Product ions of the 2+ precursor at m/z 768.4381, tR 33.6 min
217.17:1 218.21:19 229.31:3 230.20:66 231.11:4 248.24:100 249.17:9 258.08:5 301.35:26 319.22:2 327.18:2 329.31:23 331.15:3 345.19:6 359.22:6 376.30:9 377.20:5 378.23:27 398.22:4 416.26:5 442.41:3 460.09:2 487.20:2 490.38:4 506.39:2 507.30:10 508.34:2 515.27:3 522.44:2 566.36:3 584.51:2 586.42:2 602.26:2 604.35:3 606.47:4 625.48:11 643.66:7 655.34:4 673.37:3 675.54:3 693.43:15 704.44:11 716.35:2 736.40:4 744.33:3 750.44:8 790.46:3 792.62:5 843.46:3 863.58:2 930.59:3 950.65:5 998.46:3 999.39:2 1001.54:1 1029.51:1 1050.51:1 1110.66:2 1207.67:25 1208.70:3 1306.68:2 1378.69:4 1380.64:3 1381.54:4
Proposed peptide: [TMT6plex]-VPC[Carbamidomethyl]SAVSVMK[TMT6plex]
Estimated confidence: 99%
Chemical formula: C61[13C]8H120N14[15N]2O18S2 | Monoisotopic mass: 1534.8617 Da | Error: -0.0 ppm | Bond coverage: 9 of 9 | Protein match: Mucin-2 (Muc2, Q80Z19) | Protein positions: 4469-4478 | Neutral mass: 1534.862 Da | Order not fixed by the main ion series: none
Identified fragments:
m/z 376.30: y1 +K[TMT6plex]
m/z 507.30: y2 +M
m/z 606.47: y3 +V
m/z 693.43: y4 +S
m/z 792.62: y5 +V
m/z 863.58: y6 +A
m/z 950.65: y7 +S
m/z 1110.66: y8 +C[Carbamidomethyl]
m/z 1207.67: y9 +P
m/z 604.35: y9 2+
m/z 329.31: b1 +[TMT6plex]-V
m/z 586.42: b3 +PC[Carbamidomethyl]
m/z 673.37: b4 +S
m/z 744.33: b5 +A
m/z 843.46: b6 +V
m/z 930.59: b7 +S
m/z 359.22: y1-NH3
m/z 490.38: y2-NH3
m/z 675.54: y4-H2O
m/z 655.34: b4-H2O
m/z 301.35: a1
m/z 508.34: y2 M+1
m/z 1208.70: y9 M+1

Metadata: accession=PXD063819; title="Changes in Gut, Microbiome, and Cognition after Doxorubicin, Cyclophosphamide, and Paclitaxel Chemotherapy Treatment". The sample is from Mus musculus. Proteins were cut into peptides with trypsin. Note that the instrument was Orbitrap Eclipse. Fragments were measured at unit resolution, so match them within 0.5 m/z.